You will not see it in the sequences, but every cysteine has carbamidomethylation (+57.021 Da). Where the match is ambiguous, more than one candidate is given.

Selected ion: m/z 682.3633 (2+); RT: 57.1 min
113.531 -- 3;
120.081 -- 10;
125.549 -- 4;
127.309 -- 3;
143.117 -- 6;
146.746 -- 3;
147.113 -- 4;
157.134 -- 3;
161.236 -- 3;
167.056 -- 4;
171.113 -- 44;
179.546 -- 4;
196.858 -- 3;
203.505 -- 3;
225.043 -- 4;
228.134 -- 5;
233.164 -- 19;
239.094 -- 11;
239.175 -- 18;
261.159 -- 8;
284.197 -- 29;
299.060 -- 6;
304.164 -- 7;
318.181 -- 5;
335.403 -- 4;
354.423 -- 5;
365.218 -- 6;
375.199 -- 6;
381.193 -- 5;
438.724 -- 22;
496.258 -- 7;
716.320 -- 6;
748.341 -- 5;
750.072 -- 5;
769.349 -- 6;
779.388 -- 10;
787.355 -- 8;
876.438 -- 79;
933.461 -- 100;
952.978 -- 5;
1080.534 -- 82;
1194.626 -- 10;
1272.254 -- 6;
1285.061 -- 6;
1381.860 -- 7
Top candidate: VAIFGPPWMAFK (99%)
Formula: C69H98N14O13S
Intensity explained: 73%
Protein match: Cell surface glycoprotein MUC18 (MCAM, P43121)
Residues: 425-436
Organism: Homo sapiens
Observed mass: 1362.712 Da
Order taken from the database: V1-A2, P7-W8, A10-F11
Fragment ions: [(120.081, "immonium F"), (143.117, "a2+"), (147.113, "y1+"), (171.113, "b2+"), (233.164, "IF-CO internal"), (261.159, "IF internal"), (284.197, "b3+"), (318.181, "IFG internal"), (365.218, "y3+"), (381.193, "PPW internal"), (438.724, "y7++"), (496.258, "y4+"), (779.388, "y6+"), (876.438, "y7+"), (933.461, "y8+"), (1080.534, "y9+")]

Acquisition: Source organism: Homo sapiens. Peptides were fragmented with HCD.